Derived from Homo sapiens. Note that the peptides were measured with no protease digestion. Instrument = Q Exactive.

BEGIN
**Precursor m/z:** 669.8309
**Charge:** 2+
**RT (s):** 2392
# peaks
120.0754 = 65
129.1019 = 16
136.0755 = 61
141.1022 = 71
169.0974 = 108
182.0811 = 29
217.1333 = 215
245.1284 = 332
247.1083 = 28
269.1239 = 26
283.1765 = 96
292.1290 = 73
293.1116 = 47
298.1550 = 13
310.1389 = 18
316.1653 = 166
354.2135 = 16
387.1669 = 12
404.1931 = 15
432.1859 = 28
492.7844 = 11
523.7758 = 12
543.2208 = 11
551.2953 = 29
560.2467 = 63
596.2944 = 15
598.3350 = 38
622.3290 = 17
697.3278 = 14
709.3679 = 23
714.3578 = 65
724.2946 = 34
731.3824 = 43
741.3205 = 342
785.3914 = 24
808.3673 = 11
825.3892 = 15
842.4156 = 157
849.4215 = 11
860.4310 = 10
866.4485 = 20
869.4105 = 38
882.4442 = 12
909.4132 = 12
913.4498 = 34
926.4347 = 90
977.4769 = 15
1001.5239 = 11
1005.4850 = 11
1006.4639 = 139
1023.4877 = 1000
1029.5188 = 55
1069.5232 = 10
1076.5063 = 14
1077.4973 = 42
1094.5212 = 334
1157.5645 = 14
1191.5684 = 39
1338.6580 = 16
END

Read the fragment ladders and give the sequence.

Charge 2+ and m/z 669.8309 put the neutral mass of the precursor at 1337.647 Da.

y ions read from the C-terminal end; the starting point is water plus a proton (19.018):
y1 182.0811: +163.0633 = Y
y2 310.1389: +128.0578 = Q
y? 741.3205: +431.1816 = an unresolved gap
y? 869.4105: +128.0900 = K
y? 926.4347: +57.0242 = G
y? 1023.4877: +97.0530 = P
y? 1094.5212: +71.0335 = A
y? 1191.5684: +97.0472 = P
From the final y ion to the full peptide (MH+): 147.09 = F

We read the b series from the N-terminus, starting from a proton (1.007):
b2 245.1284: +244.1211 = a gap, perhaps F + P, or L/I + M
b3 316.1653: +71.0369 = A
b? 598.3350: +282.1697 = an unresolved gap
b? 866.4485: +268.1135 = a gap, perhaps H + M
b? 1029.5188: +163.0703 = Y
b? 1157.5645: +128.0457 = Q
From the last b ion up to MH+ less water: 163.08 = Y

Sequence with mass gaps: FPAPGK<268.1135>YQY.

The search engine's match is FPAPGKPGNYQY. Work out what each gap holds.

PGN accounts for the 268.1135 gap (calc. 268.117).
The peptide's calculated mass is 1337.640 Da.

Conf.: 0.99
Fragment ions: {"182.0811": "y1", "310.1389": "y2", "741.3205": "y6", "869.4105": "y7", "926.4347": "y8", "1023.4877": "y9", "1094.5212": "y10", "1191.5684": "y11", "596.2944": "y11++", "245.1284": "b2", "316.1653": "b3", "598.3350": "b6", "866.4485": "b9", "1029.5188": "b10", "1157.5645": "b11", "292.1290": "y2-H2O", "293.1116": "y2-NH3", "724.2946": "y6-NH3", "909.4132": "y8-NH3", "1006.4639": "y9-NH3", "1077.4973": "y10-NH3", "298.1550": "b3-H2O", "849.4215": "b9-NH3", "217.1333": "a2", "1001.5239": "a10", "141.1022": "internal PA-CO", "169.0974": "internal PA", "269.1239": "internal PGN", "283.1765": "internal PGK", "354.2135": "internal APGK", "432.1859": "internal PGNY", "551.2953": "internal PGKPGN", "560.2467": "internal PGNYQ", "136.0755": "imm. Y"}